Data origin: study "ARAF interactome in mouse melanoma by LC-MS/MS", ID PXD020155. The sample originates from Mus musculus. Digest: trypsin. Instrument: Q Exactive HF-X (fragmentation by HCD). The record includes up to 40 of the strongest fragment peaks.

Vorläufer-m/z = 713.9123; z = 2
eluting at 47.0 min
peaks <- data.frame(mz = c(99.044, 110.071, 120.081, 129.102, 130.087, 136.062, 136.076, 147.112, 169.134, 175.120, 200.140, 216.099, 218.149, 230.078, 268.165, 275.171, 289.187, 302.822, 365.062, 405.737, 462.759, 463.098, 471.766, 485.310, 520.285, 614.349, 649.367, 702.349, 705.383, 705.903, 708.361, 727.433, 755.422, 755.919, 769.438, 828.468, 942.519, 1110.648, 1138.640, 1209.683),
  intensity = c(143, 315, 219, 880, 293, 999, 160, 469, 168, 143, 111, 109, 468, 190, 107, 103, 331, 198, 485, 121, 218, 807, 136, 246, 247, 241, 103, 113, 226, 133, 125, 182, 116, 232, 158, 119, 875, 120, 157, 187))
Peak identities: y1-H2O = 129.102 | y1-NH3 = 130.087 | y1 = 147.112 | y2-H2O = 200.140 | y2 = 218.149 | int PVA = 268.165 | y3 = 289.187 | b7-H2O++ = 405.737 | b8-H2O++ = 462.759 | b8++ = 471.766 | y5 = 485.310 | b9++ = 520.285 | b5 = 614.349 | b6 = 727.433 | b7 = 828.468 | b8 = 942.519 | a10 = 1110.648 | b10 = 1138.640 | b11 = 1209.683
Possible peptides:
- RNVMILTNPVAAK: 0.99
Calculated monoisotopic mass: 1425.8126 Da
Error: -1.8 ppm
From protein: Testin (Tes, P47226)
Location: 94-106
Protein's organism: Mus musculus
Neutral mass: 1425.810 Da
Stretches of unproven order: R1-I5